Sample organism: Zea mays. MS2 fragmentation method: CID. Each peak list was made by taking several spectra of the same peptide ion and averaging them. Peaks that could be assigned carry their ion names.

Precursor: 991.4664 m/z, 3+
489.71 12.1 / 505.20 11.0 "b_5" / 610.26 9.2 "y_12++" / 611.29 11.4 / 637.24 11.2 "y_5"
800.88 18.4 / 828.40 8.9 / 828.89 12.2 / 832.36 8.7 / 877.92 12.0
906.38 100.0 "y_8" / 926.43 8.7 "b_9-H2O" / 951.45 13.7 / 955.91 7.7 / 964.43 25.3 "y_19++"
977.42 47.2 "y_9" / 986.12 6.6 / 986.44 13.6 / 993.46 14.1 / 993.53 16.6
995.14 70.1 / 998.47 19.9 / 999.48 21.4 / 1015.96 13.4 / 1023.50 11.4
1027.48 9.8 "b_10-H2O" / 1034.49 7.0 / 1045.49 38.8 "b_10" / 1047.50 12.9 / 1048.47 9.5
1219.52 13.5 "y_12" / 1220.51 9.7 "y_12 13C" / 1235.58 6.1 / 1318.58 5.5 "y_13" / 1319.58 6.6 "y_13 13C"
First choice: ATTC(cam)APTQLTPC(cam)APAIVGNAAPTAAC(cam)C(cam)AR
Match confidence: good
Other possibilities: -
Modifications: carbamidomethylation on C4, carbamidomethylation on C12, carbamidomethylation on C26 and carbamidomethylation on C27; Theoretical neutral mass: 2971.3773 Da; Explained intensity: 47%; Bonds covered: 7 of 28; Residues whose order the peaks leave open: A1-A5, P6-T10, P11-I16, G18-A20, P22-A24, A25-R29